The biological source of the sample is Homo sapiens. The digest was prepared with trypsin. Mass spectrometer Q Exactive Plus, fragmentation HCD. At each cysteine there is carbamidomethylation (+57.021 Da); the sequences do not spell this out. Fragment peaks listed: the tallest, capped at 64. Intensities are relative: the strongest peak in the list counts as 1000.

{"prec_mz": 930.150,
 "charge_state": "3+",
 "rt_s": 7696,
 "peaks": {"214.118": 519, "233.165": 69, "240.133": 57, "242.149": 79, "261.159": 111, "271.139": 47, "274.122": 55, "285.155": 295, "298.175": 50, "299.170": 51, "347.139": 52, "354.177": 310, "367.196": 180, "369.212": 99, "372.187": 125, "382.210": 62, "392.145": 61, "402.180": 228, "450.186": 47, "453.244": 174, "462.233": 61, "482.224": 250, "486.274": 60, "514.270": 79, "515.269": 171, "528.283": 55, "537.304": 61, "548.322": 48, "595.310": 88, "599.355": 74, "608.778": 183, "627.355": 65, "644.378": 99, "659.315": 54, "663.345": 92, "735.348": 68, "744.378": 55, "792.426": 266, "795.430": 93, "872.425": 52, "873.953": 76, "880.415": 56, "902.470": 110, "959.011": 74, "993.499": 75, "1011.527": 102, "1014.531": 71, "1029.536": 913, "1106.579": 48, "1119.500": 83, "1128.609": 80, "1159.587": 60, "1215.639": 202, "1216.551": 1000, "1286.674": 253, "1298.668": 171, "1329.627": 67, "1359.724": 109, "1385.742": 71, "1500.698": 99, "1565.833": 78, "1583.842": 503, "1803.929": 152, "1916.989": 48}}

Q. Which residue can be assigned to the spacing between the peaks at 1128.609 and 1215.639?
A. Difference 87.030, in line with serine (S) (residue mass 87.032).

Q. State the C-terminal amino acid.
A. K (lysine).

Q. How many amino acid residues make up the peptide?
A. It has 26 residues.

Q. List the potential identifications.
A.
  NVASVCLQIGYPTVASVPHSIIN(deam)GYK - confident

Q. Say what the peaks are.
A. y9 = 1029.536 | b2 = 214.118 | y15 = 1583.842 | b4-H2O = 354.177 | b3 = 285.155 | y15++ = 792.426 | y12 = 1286.674 | y4 = 482.224 | internal CLQ = 402.180 | y11 = 1215.639 | y3 = 367.196 | b5-H2O = 453.244 | y9++ = 515.269 | y17 = 1803.929 | b4 = 372.187 | y17++ = 902.470 | y9-H2O = 1011.527 | internal PTVA = 369.212 | y7 = 795.430 | internal PHSIIN(deam) = 663.345 | y5 = 595.310 | y10 = 1128.609 | internal LQ = 242.149 | y15-H2O = 1565.833 | y16++ = 873.953 | y18++ = 959.011 | y19-NH3++ = 1014.531 | y13 = 1385.742 | internal QIGY = 462.233 | y21++ = 1159.587 | internal CL = 274.122 | b7 = 744.378 | internal SVC = 347.139 | b8 = 872.425 | internal QIG = 299.170 | internal PTV = 298.175 | internal PHSII = 548.322 | y18 = 1916.989